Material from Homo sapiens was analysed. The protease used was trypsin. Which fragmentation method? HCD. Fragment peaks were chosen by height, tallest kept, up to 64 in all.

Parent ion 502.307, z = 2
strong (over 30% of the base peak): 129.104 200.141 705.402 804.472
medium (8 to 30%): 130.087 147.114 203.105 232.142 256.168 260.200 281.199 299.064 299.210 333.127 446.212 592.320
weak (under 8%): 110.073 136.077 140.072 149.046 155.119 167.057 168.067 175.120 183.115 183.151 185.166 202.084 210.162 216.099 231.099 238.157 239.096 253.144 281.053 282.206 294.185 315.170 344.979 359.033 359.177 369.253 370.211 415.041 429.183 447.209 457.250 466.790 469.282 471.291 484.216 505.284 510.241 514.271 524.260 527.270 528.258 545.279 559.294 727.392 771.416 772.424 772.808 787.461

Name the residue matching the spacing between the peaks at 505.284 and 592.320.
Observed 87.036, residue mass 87.032, matched to serine (S).

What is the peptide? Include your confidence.
AKVLSNMIK (very high, 99%)

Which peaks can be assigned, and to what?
[(147.114, "y1"), (260.200, "y2"), (505.284, "y4"), (253.144, "y4^2+"), (592.320, "y5"), (705.402, "y6"), (804.472, "y7"), (466.790, "y8^2+"), (200.141, "b2"), (299.210, "b3"), (129.104, "y1-H2O"), (130.087, "y1-NH3"), (183.115, "b2-NH3"), (281.199, "b3-H2O"), (727.392, "b7-NH3"), (202.084, "int SN"), (315.170, "int LSN"), (333.127, "int SNM"), (359.177, "int NMI"), (446.212, "int LSNM")]

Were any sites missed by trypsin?
1 (after K2).

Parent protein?
Ribosome biogenesis protein NSA2 homolog (NSA2, O95478), residues 99 to 107.

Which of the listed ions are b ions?
b2 and b3.

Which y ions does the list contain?
y1, y2, y4, y5, y6, y7 and y8.